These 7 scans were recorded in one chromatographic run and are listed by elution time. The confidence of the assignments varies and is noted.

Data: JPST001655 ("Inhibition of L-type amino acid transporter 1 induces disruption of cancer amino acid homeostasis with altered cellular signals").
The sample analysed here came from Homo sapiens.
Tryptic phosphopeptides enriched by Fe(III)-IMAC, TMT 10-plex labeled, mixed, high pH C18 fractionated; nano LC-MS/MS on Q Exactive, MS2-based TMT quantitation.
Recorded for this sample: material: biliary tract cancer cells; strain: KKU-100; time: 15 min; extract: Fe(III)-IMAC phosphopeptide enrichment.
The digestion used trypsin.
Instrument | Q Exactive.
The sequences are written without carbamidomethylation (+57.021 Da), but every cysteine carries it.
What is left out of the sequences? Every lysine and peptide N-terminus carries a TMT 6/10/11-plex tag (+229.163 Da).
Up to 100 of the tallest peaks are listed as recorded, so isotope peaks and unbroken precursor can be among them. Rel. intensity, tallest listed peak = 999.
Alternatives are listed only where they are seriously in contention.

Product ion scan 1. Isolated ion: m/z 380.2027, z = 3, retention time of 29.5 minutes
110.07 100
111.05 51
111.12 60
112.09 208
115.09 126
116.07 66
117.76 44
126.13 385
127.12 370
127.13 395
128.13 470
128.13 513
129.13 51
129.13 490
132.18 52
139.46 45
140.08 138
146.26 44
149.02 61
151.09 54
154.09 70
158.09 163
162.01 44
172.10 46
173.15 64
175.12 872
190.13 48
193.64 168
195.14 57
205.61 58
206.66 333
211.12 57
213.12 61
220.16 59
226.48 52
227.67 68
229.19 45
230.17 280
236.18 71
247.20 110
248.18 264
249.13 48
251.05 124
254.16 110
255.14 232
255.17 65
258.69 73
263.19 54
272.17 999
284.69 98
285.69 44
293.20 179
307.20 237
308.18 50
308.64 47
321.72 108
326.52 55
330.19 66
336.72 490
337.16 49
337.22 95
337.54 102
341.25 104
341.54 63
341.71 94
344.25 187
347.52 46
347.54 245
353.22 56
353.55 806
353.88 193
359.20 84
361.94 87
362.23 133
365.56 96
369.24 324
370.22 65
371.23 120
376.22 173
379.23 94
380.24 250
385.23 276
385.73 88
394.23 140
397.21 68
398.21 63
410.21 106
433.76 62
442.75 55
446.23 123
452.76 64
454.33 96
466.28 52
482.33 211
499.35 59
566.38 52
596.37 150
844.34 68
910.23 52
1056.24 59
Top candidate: RLNS(ph)SPR
Certainty: 0.75
Other possibilities: RLNSS(ph)PR (prob. 0.20)
The peaks do not settle the modification site.
Explained peaks under the best match: R-NH3 immonium 112.09, tag reporter 126.13, tag reporter 127.12, tag reporter 127.13, tag reporter 128.13, tag reporter 128.13, tag reporter 129.13, tag reporter 129.13, y1-NH3 158.09, y1 175.12, b1²⁺ 193.64, tag ion 230.17, y2-H2O 254.16, y2-NH3 255.14, y2 272.17, b3²⁺ 307.20, b4-H3PO4²⁺ 341.71, p-H3PO4³⁺ 347.54, y3 359.20, b5-H3PO4²⁺ 385.23, b5-H3PO4²⁺+i 385.73, b6-H3PO4²⁺ 433.76, b2-NH3 482.33, b2 499.35, b3-NH3 596.37

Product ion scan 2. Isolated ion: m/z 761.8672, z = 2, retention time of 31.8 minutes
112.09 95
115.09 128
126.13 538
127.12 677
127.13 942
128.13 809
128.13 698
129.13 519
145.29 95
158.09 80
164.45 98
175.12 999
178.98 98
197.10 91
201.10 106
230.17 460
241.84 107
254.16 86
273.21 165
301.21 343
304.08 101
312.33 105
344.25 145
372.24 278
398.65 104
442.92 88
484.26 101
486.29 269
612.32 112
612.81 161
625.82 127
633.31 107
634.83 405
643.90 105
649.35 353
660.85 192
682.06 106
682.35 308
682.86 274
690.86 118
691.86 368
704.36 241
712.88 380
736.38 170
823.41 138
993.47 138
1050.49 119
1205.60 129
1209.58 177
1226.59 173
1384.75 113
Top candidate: AANYSSTS(ph)TRR
Certainty: 0.55
Other possibilities: AANYSSTST(ph)RR (prob. 0.25); AANYSST(ph)STRR (prob. 0.15)
The peaks do not settle the modification site.
Explained peaks under the best match: R-NH3 immonium 112.09, tag reporter 126.13, tag reporter 127.12, tag reporter 127.13, tag reporter 128.13, tag reporter 128.13, tag reporter 129.13, y1-NH3 158.09, y1 175.12, tag ion 230.17, a1 273.21, b1 301.21, a2 344.25, b2 372.24, b3 486.29, b10-H3PO4²⁺ 625.82, b4 649.35, p-H3PO4²⁺ 712.88, b5 736.38, b6 823.41, b8-H3PO4 993.47

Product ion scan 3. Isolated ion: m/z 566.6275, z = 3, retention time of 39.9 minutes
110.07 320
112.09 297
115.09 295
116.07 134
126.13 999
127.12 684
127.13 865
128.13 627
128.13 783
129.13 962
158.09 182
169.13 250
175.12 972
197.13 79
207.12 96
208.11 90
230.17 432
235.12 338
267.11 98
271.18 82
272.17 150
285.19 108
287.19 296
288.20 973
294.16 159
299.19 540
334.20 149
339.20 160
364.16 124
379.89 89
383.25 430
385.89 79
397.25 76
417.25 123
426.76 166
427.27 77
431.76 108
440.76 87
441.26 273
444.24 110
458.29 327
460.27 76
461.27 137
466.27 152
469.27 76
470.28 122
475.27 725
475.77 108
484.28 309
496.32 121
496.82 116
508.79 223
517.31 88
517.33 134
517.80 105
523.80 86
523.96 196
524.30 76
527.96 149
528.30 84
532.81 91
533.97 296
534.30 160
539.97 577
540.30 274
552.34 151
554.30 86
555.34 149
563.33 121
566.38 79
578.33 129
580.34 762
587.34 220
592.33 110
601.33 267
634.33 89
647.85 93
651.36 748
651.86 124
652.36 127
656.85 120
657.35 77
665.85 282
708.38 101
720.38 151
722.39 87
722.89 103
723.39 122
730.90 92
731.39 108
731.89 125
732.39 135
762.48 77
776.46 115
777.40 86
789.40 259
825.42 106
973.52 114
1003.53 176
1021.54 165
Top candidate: GPGRPVSS(ph)PHELR
Certainty: 0.98
Formula: C67[13C]4H118N22[15N]O23P
Calculated monoisotopic mass: 1696.8613 Da
Stretches of unproven order: P2-G3, P5-V6
Explained peaks: H immonium 110.07, R-NH3 immonium 112.09, tag reporter 126.13, tag reporter 127.12, tag reporter 127.13, tag reporter 128.13, tag reporter 128.13, tag reporter 129.13, y1-NH3 158.09, int PV-CO 169.13, y1 175.12, int PV 197.13, int PH-CO 207.12, tag ion 230.17, int PH 235.12, int HE 267.11, y2-NH3 271.18, b1 287.19, y2 288.20, b4²⁺ 299.19, b5-NH3²⁺ 339.20, int PHE 364.16, b6²⁺ 397.25, y3 417.25, b7-H2O²⁺ 431.76, b7²⁺ 440.76, b3 441.26, b8-H3PO4²⁺ 475.27, b8-H3PO4²⁺+i 475.77, b9-H3PO4²⁺ 523.80, b9-H3PO4²⁺+i 524.30, p-H3PO4³⁺ 533.97, p-H3PO4³⁺+i 534.30, y4 554.30, b4-NH3 580.34, b10-H3PO4²⁺ 592.33, y5-NH3 634.33, y5 651.36, y5+i 652.36, b11-H3PO4²⁺ 656.85, b11-H3PO4²⁺+i 657.35, y6-H3PO4 720.38, b6-NH3 776.46, y9-H3PO4 1003.53

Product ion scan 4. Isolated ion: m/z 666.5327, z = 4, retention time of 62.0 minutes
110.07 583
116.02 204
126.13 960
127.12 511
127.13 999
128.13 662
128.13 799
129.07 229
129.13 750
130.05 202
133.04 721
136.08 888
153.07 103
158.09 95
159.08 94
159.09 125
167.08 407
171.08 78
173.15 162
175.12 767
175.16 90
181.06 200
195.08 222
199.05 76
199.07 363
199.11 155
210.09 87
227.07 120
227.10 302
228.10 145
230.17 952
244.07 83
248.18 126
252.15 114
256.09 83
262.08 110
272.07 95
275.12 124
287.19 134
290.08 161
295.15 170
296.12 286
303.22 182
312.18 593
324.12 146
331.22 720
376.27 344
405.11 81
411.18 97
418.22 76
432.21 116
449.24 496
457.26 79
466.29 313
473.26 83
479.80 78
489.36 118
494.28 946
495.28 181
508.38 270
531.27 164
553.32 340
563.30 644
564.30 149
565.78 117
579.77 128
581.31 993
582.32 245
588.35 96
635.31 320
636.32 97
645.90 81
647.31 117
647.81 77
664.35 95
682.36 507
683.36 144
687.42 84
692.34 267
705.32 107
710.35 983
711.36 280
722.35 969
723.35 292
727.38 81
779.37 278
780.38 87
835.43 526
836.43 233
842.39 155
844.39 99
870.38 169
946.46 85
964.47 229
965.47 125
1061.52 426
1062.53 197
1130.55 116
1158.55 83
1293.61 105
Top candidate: TYSECEDGTYS(ph)PEISWHHR
Certainty: 0.99
Formula: C109[13C]4H161N29[15N]O41PS
Calculated monoisotopic mass: 2662.0998 Da
Stretches of unproven order: E6-S11
Explained peaks: H immonium 110.07, tag reporter 126.13, tag reporter 127.12, tag reporter 127.13, tag reporter 128.13, tag reporter 128.13, tag reporter 129.13, C(cam) immonium 133.04, Y immonium 136.08, y1-NH3 158.09, int GT 159.08, W immonium 159.09, y1 175.12, int PE-CO 199.11, int PE 227.10, tag ion 230.17, int EC-CO 262.08, int EC-H2O 272.07, int HH 275.12, int EC 290.08, y2-NH3 295.15, a1 303.22, y2 312.18, b1 331.22, int CED 405.11, int SWH 411.18, y6²⁺ 418.22, y3-NH3 432.21, y3 449.24, a2 466.29, b2 494.28, b2+i 495.28, y8²⁺ 531.27, a3 553.32, b3-H2O 563.30, b3-H2O+i 564.30, y9-H3PO4²⁺ 565.78, b3 581.31, b3+i 582.32, y4 635.31, y4+i 636.32, y10-H3PO4²⁺ 647.31, y10-H3PO4²⁺+i 647.81, a4 682.36, a4+i 683.36, b4-H2O 692.34, y5-NH3 705.32, b4 710.35, b4+i 711.36, y5 722.35, y5+i 723.35, y6 835.43, y6+i 836.43, a5 842.39, b5 870.38, y7-H2O 946.46, y7 964.47, y7+i 965.47, y8 1061.52, y8+i 1062.53, y9-H3PO4 1130.55, y10-H3PO4 1293.61

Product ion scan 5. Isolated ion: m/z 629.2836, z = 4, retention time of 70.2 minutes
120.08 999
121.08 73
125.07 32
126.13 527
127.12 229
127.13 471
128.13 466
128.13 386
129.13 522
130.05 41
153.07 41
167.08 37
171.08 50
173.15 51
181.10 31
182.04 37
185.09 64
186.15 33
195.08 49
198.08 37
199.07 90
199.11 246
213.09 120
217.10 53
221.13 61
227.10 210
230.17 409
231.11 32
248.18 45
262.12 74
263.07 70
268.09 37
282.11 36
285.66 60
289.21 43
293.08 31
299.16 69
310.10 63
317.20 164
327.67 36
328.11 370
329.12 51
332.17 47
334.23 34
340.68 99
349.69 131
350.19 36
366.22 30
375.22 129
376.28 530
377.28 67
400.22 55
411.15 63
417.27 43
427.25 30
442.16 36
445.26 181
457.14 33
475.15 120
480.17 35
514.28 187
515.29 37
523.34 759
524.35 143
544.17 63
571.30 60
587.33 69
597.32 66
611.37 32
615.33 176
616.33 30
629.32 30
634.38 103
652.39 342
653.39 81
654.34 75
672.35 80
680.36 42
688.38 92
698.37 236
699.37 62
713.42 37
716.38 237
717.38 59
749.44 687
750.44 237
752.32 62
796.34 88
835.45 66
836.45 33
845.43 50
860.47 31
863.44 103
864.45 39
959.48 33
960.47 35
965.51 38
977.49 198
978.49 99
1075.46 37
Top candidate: SQS(ph)TTFNPDDM(ox)SEPEFK
Certainty: 0.85
Other possibilities: SQST(ph)TFNPDDM(ox)SEPEFK (prob. 0.10)
The peaks do not settle the modification site.
Formula: C99[13C]8H163N22[15N]2O41PS
Calculated monoisotopic mass: 2513.1075 Da
Stretches of unproven order: S3-N7, P8-M11, S12-E13
Explained peaks under the best match: F immonium 120.08, F immonium+i 121.08, tag reporter 126.13, tag reporter 127.12, tag reporter 127.13, tag reporter 128.13, tag reporter 128.13, tag reporter 129.13, int PD-CO 185.09, int EP-CO 199.11, int PD 213.09, int EP 227.10, tag ion 230.17, int FN 262.12, int DM(ox) 263.07, a1 289.21, b1 317.20, int PDD 328.11, int PDD+i 329.12, y4-H2O²⁺ 366.22, y4²⁺ 375.22, y1 376.28, y1+i 377.28, a2 417.27, b2-H2O 427.25, int NPDD 442.16, b2 445.26, int PDDM(ox) 475.15, b3-H3PO4 514.28, b3-H3PO4+i 515.29, y2 523.34, y2+i 524.35, b4-H3PO4 615.33, b4-H3PO4+i 616.33, y3-H2O 634.38, y3 652.39, y3+i 653.39, b5-H3PO4 716.38, b5-H3PO4+i 717.38, y4 749.44, y4+i 750.44, b5-H2O 796.34, y5-H2O 860.47, b6-H3PO4 863.44, b6-H3PO4+i 864.45, y6 965.51, b7-H3PO4 977.49, b7-H3PO4+i 978.49, b7 1075.46

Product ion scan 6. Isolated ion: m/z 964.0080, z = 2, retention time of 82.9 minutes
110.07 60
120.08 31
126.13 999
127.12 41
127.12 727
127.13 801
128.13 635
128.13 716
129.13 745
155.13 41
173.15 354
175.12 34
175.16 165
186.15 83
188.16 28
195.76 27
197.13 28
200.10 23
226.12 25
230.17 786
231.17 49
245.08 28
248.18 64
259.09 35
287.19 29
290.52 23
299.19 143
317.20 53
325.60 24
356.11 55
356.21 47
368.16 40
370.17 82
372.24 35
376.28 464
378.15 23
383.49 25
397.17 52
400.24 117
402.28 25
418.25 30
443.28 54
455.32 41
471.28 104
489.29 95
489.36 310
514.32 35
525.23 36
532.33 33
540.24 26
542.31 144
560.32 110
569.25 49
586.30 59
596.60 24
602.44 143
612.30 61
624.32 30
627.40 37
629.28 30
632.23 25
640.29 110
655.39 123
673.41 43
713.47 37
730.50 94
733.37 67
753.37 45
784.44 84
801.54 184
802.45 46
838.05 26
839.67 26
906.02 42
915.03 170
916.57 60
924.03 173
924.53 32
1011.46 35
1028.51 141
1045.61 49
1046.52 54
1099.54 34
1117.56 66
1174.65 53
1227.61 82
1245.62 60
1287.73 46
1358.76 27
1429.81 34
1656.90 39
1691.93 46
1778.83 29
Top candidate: S(ph)TAALEEDAQILK
Certainty: 0.75
Other possibilities: ST(ph)AALEEDAQILK (prob. 0.15)
The peaks do not settle the modification site.
Explained peaks under the best match: tag reporter 126.13, tag reporter 127.12, tag reporter 127.12, tag reporter 127.13, tag reporter 128.13, tag reporter 128.13, tag reporter 129.13, int AQ 200.10, tag ion 230.17, tag ion+i 231.17, int ED 245.08, int EE 259.09, y1 376.28, b1 397.17, b2-H3PO4 400.24, b3-H3PO4 471.28, y2 489.36, b4-H3PO4 542.31, b3 569.25, y3 602.44, a4 612.30, b4 640.29, b5-H3PO4 655.39, y4-NH3 713.47, y4 730.50, b5 753.37, b6-H3PO4 784.44, y5 801.54, p-H3PO4²⁺ 915.03, y6 916.57, b7 1011.46, b8-H3PO4 1028.51, y7 1045.61, b9-H3PO4 1099.54, y8 1174.65, b10-H3PO4 1227.61, y9 1287.73, y10 1358.76, y11 1429.81

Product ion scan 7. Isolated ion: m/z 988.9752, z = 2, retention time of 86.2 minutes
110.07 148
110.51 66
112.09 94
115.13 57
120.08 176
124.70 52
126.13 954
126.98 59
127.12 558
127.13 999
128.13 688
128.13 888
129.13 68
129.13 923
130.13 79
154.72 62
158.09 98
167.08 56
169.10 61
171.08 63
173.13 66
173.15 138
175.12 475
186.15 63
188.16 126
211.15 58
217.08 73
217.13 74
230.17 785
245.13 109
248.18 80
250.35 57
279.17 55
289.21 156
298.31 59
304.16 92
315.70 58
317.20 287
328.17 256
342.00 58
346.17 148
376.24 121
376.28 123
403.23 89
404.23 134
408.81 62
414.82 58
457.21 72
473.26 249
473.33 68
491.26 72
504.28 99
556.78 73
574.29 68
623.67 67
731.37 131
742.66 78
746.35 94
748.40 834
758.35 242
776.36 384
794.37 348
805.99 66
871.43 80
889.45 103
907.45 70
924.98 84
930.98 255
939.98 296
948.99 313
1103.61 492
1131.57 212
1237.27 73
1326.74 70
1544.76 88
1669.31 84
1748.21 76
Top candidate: SSSTS(ph)DILEPFTVER
Certainty: 0.50
Other possibilities: SSST(ph)SDILEPFTVER (prob. 0.40); SSS(ph)TSDILEPFTVER (prob. 0.10)
The peaks do not settle the modification site.
Explained peaks under the best match: R-NH3 immonium 112.09, F immonium 120.08, tag reporter 126.13, tag reporter 127.12, tag reporter 127.13, tag reporter 128.13, tag reporter 128.13, tag reporter 129.13, tag reporter 129.13, tag reporter 130.13, y1-NH3 158.09, y1 175.12, int PF-CO 217.13, tag ion 230.17, int PF 245.13, a1 289.21, y2 304.16, b1 317.20, int PFT-H2O 328.17, int PFT 346.17, a2 376.24, y3 403.23, b2 404.23, b3-H2O 473.26, b3 491.26, y4 504.28, y6-NH3 731.37, y6 748.40, b6-H3PO4 776.36, b7-H3PO4 889.45, p-H3PO4²⁺ 939.98, y9 1103.61, b9-H3PO4 1131.57